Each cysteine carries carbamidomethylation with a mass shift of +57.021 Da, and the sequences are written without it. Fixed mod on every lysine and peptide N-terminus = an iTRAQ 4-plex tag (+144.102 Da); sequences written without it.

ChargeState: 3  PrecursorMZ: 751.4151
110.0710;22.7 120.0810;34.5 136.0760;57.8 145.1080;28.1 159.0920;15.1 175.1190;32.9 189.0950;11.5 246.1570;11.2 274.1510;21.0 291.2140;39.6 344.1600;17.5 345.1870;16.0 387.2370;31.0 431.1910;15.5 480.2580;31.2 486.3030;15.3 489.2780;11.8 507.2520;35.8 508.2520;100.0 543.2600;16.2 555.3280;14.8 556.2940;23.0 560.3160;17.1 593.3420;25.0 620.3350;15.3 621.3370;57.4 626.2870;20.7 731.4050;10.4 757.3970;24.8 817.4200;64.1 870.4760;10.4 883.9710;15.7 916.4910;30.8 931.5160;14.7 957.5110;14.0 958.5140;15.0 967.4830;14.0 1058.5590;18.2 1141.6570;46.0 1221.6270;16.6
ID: ILN(+0.98)QRPEDPLSILESLNR
Confidence: more likely than not, 75%
Measured neutral mass: 2251.223 Da
Ion assignments: 145.11 intact tag | 175.12 y1 | 486.30 b3 | 489.28 y4 | 556.29 b8 2+ | 620.34 y11-NH3 2+ | 731.41 y6 | 883.97 y15 2+ | 931.52 y8 | 1141.66 y10

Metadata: Sample from Mus musculus. The sample: material: sperm; itraq mix: Cmtm4 knockout and wild type. Digested with trypsin. The measurements were made on Q Exactive.